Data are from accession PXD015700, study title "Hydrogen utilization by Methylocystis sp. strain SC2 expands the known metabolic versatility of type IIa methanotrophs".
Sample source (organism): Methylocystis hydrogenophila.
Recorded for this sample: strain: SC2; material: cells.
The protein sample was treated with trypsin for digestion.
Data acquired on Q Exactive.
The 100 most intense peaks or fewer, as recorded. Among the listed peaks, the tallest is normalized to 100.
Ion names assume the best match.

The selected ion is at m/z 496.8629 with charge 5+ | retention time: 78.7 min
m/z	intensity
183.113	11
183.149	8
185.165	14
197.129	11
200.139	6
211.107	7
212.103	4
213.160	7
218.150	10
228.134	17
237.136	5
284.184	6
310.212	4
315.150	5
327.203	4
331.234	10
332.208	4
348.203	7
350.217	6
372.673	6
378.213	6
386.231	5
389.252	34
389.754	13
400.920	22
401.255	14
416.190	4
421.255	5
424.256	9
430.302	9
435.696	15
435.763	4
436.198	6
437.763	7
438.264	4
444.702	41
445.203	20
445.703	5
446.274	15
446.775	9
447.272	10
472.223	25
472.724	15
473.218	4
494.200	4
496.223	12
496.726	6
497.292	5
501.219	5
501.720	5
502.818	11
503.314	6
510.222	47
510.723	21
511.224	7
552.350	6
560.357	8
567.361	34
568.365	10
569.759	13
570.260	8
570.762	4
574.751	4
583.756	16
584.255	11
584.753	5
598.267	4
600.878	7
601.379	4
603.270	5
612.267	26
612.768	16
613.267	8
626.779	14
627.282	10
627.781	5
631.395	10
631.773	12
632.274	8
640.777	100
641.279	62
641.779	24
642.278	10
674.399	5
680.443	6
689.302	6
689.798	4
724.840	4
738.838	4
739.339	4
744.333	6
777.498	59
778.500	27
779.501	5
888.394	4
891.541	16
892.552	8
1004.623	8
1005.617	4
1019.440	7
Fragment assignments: 218.150 y2 +AK, 331.234 y3 +L, 430.302 y4 +V, 567.361 y5 +H, 284.184 y5++, 680.443 y6 +I, 777.498 y7 +P, 389.252 y7++, 891.541 y8 +N, 446.274 y8++, 1004.623 y9 +L, 502.818 y9++, 552.350 y10++ +V, 600.878 y11++ +P, 400.920 y11+++, 494.200 b5, 372.673 b7++ +LH, 416.190 b8++ +S, 888.394 b9 +G, 444.702 b9++, 1019.440 b10 +M, 510.222 b10++, 583.756 b11++ +F, 612.267 b12++ +G, 640.777 b13++ +G, 689.302 b14++ +P, 738.838 b15++ +V, 200.139 y2-H2O, 437.763 y8-NH3++, 435.696 b9-H2O++, 501.219 b10-H2O++, 574.751 b11-H2O++, 631.773 b13-H2O++, 185.165 int(VL-CO), 197.129 int(PV), 212.103 int(NP), 213.160 int(VL), 228.134 int(LN), 237.136 int(HV), 310.212 int(PVL), 327.203 int(VLN), 348.203 int(PIH), 350.217 int(IHV), 421.255 int(HVLA), 424.256 int(PVLN), 447.272 int(PIHV), 560.357 int(PIHVL), 631.395 int(PIHVLA), 389.754 y7++ M+1, 401.255 y11+++ M+1, 436.198 b9-H2O++ M+1, 438.264 y8-NH3++ M+1, 445.203 b9++ M+1, 445.703 b9++ M+2, 446.775 y8++ M+1, 501.720 b10-H2O++ M+1, 510.723 b10++ M+1, 511.224 b10++ M+2, 568.365 y5 M+1, 584.255 b11++ M+1, 584.753 b11++ M+2, 601.379 y11++ M+1, 612.768 b12++ M+1, 613.267 b12++ M+2, 632.274 b13-H2O++ M+1, 641.279 b13++ M+1, 641.779 b13++ M+2, 642.278 b13++ M+3, 689.798 b14++ M+1, 739.339 b15++ M+1, 778.500 y7 M+1, 779.501 y7 M+2, 892.552 y8 M+1
What it could be:
1. GPSHDLHSGMFGGPVLNPIHVLAK - high, 99%
Molecular formula: C112H174N32O30S
Theoretical neutral mass: 2479.2794 Da
Cleavages seen: 17 of 23